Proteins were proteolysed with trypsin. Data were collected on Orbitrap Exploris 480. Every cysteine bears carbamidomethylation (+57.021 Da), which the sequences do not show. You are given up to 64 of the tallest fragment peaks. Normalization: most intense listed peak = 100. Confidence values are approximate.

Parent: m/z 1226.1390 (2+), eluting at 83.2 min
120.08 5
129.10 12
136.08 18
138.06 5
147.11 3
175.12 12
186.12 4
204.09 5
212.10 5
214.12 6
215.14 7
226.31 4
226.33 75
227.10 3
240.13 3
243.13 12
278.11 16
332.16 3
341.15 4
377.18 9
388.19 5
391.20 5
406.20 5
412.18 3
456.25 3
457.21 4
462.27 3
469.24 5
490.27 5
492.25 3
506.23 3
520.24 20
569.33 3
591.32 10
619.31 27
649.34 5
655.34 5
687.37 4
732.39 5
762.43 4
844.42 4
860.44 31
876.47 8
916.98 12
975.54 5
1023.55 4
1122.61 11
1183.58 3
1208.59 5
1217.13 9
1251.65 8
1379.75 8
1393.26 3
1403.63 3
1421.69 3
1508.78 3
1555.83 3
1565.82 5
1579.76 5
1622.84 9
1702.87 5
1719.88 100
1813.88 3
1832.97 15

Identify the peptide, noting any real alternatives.
ELYNVLPGGEKEFVNLQGFAAR
Est. probability: 99%

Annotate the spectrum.
1719.88: y16
860.44: y16^2+
619.31: b5
520.24: b4
136.08: immonium Y
278.11: YN internal
1832.97: y17
916.98: y17^2+
175.12: y1
243.13: b2
1122.61: y10
591.32: a5
1622.84: y15
377.18: YNV internal
1217.13: parent-H2O^2+
1379.75: y12
1251.65: y11
876.47: y8
215.14: a2
214.12: NV internal
388.19: b3-H2O
1702.87: y16-NH3
120.08: immonium F
469.24: PGGEK internal
406.20: b3
1565.82: y14
732.39: b6
975.54: y9
649.34: y6
391.20: LYN internal
490.27: LYNV internal
212.10: PGG internal
341.15: PGGE internal
186.12: NV-CO internal
1023.55: y19^2+
762.43: y7
492.25: a4
1508.78: y13

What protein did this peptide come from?
F-box/LRR-repeat protein 16 (Fbxl16, Q5MJ12), residues 145 to 166.

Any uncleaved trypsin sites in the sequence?
The count is 1, after K11.

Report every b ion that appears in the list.
b2, b3, b4, b5 and b6.

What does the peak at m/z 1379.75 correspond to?
For m/z 1379.75, the assignment is y12: the last 12 residues (KEFVNLQGFAAR), charge 1+.